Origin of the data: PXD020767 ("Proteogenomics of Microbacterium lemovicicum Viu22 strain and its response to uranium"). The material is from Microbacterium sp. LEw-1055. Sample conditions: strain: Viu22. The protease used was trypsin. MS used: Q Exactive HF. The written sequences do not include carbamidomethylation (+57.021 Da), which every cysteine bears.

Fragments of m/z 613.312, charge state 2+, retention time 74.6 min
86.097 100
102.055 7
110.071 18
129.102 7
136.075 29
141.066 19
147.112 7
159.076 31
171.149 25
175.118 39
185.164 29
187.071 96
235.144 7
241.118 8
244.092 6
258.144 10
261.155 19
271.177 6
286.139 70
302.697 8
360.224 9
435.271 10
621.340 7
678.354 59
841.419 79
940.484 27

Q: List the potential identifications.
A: {"GEVVYGGEFLR": "secure"}

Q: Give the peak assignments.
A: 86.097 imm(L/I), 187.071 b2, 841.419 y7, 286.139 b3, 678.354 y6, 175.118 y1, 159.076 a2, 136.075 imm(Y), 940.484 y8, 258.144 a3, 435.271 y3, 621.340 y5, 102.055 imm(E), 244.092 int(GGE), 271.177 y2-NH3

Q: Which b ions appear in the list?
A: b2 and b3.

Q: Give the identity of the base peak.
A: m/z 86.097 is due to imm(L/I), that is, the immonium ion of leucine or isoleucine.

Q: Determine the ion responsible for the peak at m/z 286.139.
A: m/z 286.139 = b3; the first 3 residues (GEV), charge 1+.